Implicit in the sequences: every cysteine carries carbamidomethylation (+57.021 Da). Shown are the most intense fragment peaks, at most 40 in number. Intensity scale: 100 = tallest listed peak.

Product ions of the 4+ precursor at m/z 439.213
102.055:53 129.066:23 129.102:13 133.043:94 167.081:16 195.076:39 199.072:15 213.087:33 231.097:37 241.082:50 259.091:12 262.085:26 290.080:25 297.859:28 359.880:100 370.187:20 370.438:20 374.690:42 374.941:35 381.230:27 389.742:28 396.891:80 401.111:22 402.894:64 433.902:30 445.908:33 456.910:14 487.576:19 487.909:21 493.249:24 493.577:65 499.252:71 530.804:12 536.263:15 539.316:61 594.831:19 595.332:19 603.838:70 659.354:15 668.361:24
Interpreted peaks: {"102.055": "a1", "133.043": "imm. C(cam)", "231.097": "a2", "241.082": "b2-H2O", "259.091": "b2", "262.085": "internal EC-CO", "290.080": "internal EC", "297.859": "y7^3", "359.880": "y9^3", "374.690": "y12^4", "374.941": "y12^4 13C", "381.230": "y6-NH3^2", "389.742": "y6^2", "401.111": "b3-H2O", "402.894": "y10^3", "445.908": "y11^3", "499.252": "y12^3", "530.804": "y9-NH3^2", "539.316": "y9^2", "594.831": "y10-H2O^2", "595.332": "y10-H2O^2 13C", "603.838": "y10^2", "659.354": "y11-H2O^2", "668.361": "y11^2"}
Peptide: EECEEGEIPRPRPR, 0.90
Modifications: only the fixed ones; Formula: C71H116N24O26S; Calculated monoisotopic mass: 1752.8213 Da; Intensity explained: 68%; Stretches of unproven order: G6-E7, P9-R14

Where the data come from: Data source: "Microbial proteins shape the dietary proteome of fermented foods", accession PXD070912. Sample details: material: tempeh; extract: SDS lysate, S-Trap tryptic peptides. The protease here was trypsin. Acquired on Orbitrap Exploris 480 with HCD.